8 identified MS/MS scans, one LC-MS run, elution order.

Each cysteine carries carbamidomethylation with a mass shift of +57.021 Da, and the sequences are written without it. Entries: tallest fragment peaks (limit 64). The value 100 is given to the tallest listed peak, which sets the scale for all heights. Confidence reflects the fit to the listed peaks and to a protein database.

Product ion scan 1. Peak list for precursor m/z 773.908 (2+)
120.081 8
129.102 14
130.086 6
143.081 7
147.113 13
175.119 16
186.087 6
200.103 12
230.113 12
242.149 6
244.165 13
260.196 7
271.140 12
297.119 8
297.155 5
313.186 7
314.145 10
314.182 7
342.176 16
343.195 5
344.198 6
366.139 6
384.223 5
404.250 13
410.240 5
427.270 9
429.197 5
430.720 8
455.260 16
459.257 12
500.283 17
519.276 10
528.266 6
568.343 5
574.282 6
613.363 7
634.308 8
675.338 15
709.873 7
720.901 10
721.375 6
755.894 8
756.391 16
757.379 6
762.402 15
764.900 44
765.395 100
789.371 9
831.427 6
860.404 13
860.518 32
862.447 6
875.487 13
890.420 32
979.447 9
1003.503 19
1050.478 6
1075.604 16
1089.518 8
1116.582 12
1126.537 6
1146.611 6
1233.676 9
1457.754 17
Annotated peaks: y1 +K = 147.113, y2 +I = 260.196, y4 +GS = 404.250, y5 +D = 519.276, y6 +D = 634.308, y7 +K = 762.402, y8 +I = 875.487, y10 +SL = 1075.604, y12 +SA = 1233.676, y14++ +GQ = 709.873, b2 +QG = 186.087, b3 +Q = 314.145, y1-H2O = 129.102, y1-NH3 = 130.086, b3-NH3 = 297.119, b11-NH3 = 1126.537, p-H2O++ = 764.900, p-NH3++ = 765.395
Best candidate: QGQSASLIKDDGSIK [confident]
Chemical formula: C64H111N19O25; Observed mass: 1545.801 Da

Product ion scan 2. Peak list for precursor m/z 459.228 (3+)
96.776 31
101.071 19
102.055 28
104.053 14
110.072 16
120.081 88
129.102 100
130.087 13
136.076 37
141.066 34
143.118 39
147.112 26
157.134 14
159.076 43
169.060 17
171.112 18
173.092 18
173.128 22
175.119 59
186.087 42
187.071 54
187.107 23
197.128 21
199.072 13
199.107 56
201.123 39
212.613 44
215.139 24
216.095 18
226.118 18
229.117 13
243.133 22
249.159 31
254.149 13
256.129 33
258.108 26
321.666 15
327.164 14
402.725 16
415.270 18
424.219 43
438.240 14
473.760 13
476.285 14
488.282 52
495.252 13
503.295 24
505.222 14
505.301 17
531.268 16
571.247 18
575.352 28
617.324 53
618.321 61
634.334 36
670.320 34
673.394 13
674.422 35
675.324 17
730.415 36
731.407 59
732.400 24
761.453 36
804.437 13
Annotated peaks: y1 +K = 147.112, y5 = 634.334, y7 +AV = 804.437, y7++ = 402.725, y8++ +A = 438.240, y9++ +A = 473.760, y10++ +D = 531.268, y1-H2O = 129.102, y1-NH3 = 130.087, a2 = 216.095, immonium E = 102.055, immonium M = 104.053
Best candidate: NEADAAAVEAMRK [probable]
Chemical formula: C55H94N18O21S; Observed mass: 1374.662 Da

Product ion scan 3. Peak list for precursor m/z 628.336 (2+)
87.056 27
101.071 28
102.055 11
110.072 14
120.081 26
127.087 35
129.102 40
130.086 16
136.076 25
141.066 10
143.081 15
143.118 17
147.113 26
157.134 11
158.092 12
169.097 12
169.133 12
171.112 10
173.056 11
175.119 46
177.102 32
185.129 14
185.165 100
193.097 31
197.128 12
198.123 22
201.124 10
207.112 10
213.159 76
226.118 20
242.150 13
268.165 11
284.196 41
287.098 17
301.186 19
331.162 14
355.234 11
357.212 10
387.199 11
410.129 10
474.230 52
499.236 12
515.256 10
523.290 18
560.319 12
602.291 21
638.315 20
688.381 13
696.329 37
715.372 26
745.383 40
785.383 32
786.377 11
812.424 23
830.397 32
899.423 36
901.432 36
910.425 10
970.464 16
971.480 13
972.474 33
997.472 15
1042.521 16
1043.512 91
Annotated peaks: y1 +R = 175.119, y4 +PSD = 474.230, y5 +Q = 602.291, y6 +L = 715.372, y7 +D = 830.397, y8 +A = 901.432, y9 +A = 972.474, y10 +A = 1043.512, b2 +IV = 213.159, b3 +A = 284.196, b4 +A = 355.234, y1-NH3 = 158.092, b6-H2O = 523.290, a2 = 185.165, int. VAA = 242.150, immonium Q = 101.071
Best candidate: IVAAADLQPSDR [confident]
Chemical formula: C53H90N16O19; Observed mass: 1254.657 Da

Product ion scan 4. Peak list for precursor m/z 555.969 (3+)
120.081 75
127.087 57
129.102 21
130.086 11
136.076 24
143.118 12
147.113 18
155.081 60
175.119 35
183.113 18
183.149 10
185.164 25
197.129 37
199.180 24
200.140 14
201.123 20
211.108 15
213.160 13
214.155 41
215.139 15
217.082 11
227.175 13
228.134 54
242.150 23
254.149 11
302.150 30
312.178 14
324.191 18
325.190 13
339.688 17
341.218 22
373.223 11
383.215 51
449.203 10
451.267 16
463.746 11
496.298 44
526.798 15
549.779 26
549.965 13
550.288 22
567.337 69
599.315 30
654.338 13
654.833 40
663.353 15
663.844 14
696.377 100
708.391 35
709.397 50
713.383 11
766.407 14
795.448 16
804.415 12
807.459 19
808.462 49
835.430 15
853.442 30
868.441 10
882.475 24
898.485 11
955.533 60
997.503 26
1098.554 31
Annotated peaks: y1 +R = 175.119, y2 +H = 312.178, y3 +A = 383.215, y4 +L = 496.298, y5 +A = 567.337, y6 +E = 696.377, y7 +V = 795.448, y8 +S = 882.475, y9 +D = 997.503, y10 +T = 1098.554, y10++ = 549.779, y11++ +V = 599.315, b2 +QL = 242.150, b3 +V = 341.218, y6-H2O++ = 339.688, y12-H2O++ = 654.338, y12-NH3++ = 654.833, b3-NH3 = 324.191, b4-H2O = 451.267, b7-H2O = 766.407, b8-H2O = 853.442, a2 = 214.155, p-H2O+++ = 549.965, p-NH3+++ = 550.288, int. VT-H2O = 183.113, int. LV-CO = 185.164, int. VQ-CO = 200.140, int. VT = 201.123, int. LV = 213.160, int. TD = 217.082, int. VQ = 228.134
Best candidate: QLVQVTDSVEALAHR [confident]
Chemical formula: C71H120N22O24; Observed mass: 1664.885 Da

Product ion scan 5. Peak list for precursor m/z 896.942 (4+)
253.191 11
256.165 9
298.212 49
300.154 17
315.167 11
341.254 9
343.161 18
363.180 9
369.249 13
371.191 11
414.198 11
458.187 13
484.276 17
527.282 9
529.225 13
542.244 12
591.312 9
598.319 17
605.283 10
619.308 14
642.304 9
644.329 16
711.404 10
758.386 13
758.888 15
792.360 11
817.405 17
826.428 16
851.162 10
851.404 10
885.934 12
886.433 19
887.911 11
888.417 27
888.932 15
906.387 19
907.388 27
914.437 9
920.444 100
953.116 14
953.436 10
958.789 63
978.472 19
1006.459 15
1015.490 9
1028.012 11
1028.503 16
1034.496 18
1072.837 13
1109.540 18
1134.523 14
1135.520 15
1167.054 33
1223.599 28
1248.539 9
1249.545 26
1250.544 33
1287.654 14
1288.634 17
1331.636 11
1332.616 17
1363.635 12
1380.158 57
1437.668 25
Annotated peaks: y12 = 1287.654, y12++ = 644.329, y16++ = 817.405, y17++ +H = 885.934, y19++ +NA = 978.472, y20++ +V = 1028.012, y21++ +Y = 1109.540, y22++ +D = 1167.054, y23++ +I = 1223.599, y25++ +SE = 1331.636, y26++ +P = 1380.158, y26+++ = 920.444, y27++ +D = 1437.668, y27+++ = 958.789, y29+++ +GI = 1015.490, y30+++ +G = 1034.496, y31+++ +D = 1072.837, b3 +LAL = 298.212, b4 +A = 369.249, b5 +D = 484.276, b7 +GG = 598.319, b8 +I = 711.404, b9 +D = 826.428, a4 = 341.254, int. ALA = 256.165, int. LAD = 300.154, int. DGGI = 343.161, int. ALAD = 371.191, int. PSEID = 542.244, y17++ iso1 = 886.433
Best candidate: LALADGGIDPSEIDYVNAHGTSTPANDKNETSAIK [probable]
Chemical formula: C152H242N42O58; Observed mass: 3583.739 Da
Further peaks fit a co-eluting peptide: VNDTLDQVDWNQMGR [z=2] - y3 = 363.180, y5 = 605.283, y7 = 906.387, y10 = 1248.539

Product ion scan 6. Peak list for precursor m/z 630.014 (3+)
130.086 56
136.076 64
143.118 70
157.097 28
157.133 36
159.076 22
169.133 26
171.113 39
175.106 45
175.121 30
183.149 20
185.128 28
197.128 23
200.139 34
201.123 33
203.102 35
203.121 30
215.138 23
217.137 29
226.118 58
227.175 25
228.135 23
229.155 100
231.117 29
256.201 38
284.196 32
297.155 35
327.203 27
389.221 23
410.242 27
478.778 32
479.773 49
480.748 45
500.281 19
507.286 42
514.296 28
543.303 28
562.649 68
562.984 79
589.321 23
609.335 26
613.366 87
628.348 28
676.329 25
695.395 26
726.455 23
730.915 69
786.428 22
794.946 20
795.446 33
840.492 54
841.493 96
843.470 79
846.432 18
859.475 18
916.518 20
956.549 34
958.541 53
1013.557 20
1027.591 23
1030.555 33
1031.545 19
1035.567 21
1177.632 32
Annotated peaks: y1 +R = 175.121, y5 = 613.366, y6 +I = 726.455, y7 +D = 841.493, y9 +GH = 1035.567, y11 +AA = 1177.632, y11++ = 589.321, y13++ +LV = 695.395, y14++ +A = 730.915, y15++ +Q = 794.946, y16++ +P = 843.470, y16+++ = 562.649, b2 +TT = 203.102, y15-NH3++ = 786.428, a2 = 175.106, int. ALV = 284.196, int. PQA = 297.155, int. PQAL = 410.242, y16+++ iso1 = 562.984, y15++ iso1 = 795.446
Best candidate: TTPQALVAAGHDIPLVER [confident]
Chemical formula: C83H138N24O26; Observed mass: 1887.020 Da

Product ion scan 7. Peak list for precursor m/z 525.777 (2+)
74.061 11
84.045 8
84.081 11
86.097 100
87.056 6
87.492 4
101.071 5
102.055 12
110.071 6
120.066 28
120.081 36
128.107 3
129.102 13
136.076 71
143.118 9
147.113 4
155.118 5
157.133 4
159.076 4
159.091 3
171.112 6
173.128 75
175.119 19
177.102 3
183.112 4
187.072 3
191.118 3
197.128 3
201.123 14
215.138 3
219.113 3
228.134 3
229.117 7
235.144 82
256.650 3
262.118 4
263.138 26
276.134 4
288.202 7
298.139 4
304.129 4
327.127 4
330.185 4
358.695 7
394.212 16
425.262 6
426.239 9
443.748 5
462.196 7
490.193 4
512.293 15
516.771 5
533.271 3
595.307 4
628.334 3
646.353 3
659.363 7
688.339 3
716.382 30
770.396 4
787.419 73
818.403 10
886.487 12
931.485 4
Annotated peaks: y1 +T = 120.066, b5 = 533.271, b6 +L = 646.353, b8 +DG = 818.403, b9 +L = 931.485, y1-H2O = 102.055, y2-H2O = 215.138, b2-NH3 = 183.112, p-H2O++ = 516.771, immonium T = 74.061, immonium K-NH3 = 84.081, immonium L/I = 86.097, immonium F = 120.081
Best candidate: KAADFLDGLT [probable]
Chemical formula: C47H75N11O16; Observed mass: 1049.539 Da

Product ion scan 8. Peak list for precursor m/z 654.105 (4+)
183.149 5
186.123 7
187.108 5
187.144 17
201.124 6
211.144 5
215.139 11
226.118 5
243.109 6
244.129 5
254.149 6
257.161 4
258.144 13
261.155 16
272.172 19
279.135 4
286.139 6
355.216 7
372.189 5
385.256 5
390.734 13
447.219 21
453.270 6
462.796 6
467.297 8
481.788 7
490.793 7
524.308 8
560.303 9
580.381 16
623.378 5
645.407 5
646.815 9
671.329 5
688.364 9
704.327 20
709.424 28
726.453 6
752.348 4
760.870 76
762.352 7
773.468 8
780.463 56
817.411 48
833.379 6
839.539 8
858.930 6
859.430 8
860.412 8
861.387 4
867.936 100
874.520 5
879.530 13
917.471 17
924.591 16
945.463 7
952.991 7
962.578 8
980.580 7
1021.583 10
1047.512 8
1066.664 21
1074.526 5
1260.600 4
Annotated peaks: y2 +NK = 261.155, y4 +GE = 447.219, y5 +L = 560.303, y6 +Q = 688.364, y8 +GD = 860.412, y11++ +RFE = 646.815, y12++ +D = 704.327, y13++ +I = 760.870, y14++ +L = 817.411, y15++ +T = 867.936, y16++ +V = 917.471, y17++ +A = 952.991, b3 +AGK = 257.161, b5 +PL = 467.297, b6 +L = 580.381, b7 +E = 709.424, b7++ = 355.216, b8 +A = 780.463, b8++ = 390.734, b9 +V = 879.530, b10 +T = 980.580, b10++ = 490.793, y2-NH3 = 244.129, y3-H2O = 372.189, y6-NH3 = 671.329, y15-H2O++ = 858.930, y15-NH3++ = 859.430, b10-H2O++ = 481.788, int. PL-CO = 183.149, int. GK = 186.123, int. TL-CO = 187.144, int. VT = 201.124, int. PL = 211.144, int. TL = 215.139, int. PLLE = 453.270, int. PLLEA = 524.308, int. PLLEAV = 623.378
Best candidate: AGKPLLEAVTLIDRFEGDQLGENK [confident]
Chemical formula: C115H189N31O38; Observed mass: 2612.391 Da

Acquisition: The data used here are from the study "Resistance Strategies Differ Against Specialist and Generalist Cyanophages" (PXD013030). enzyme=trypsin. Fragment spectra were generated by HCD and measured on Q Exactive.